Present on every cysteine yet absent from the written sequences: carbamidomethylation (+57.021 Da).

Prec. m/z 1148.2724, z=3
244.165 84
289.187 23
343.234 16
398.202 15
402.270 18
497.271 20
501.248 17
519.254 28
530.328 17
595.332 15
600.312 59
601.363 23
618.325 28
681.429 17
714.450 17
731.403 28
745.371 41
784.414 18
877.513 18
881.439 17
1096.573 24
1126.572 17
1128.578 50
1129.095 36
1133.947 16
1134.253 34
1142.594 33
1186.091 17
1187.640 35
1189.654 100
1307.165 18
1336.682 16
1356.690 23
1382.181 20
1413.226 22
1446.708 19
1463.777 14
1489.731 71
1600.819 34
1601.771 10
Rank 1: (carb)-LFNTVIVNKDPELGVGTLPEHDSQDAGPIVPK [probable]
Mods: carbamylation on the N-terminus | Explained intensity: 55% | Bond coverage: 11 of 31 | Source protein: Autism susceptibility gene 2 protein (AUTS2, Q8WXX7) | Organism: Homo sapiens
Peak labels: 244.165 (y2), 1489.731 (y14), 600.312 (b5-H2O), 1128.578 (y22++), 745.371 (y14++), 1187.640 (b10), 1142.594 (p-NH3+++), 519.254 (b4), 618.325 (b5), 731.403 (b6), 1356.690 (y26++), 1413.226 (y27++), 497.271 (y10-H2O++), 1307.165 (y25++), 501.248 (b4-H2O), 1186.091 (y23++), 1126.572 (y11), 681.429 (y7), 343.234 (y3)

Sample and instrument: The sample was obtained from Homo sapiens. The sample: strain: U2OS; treatment: hydroxyurea; time: 2 h; extract: His10-SUMO-2 conjugate purification (denaturing). The protein sample was treated with trypsin for digestion. The spectra were recorded with HCD fragmentation.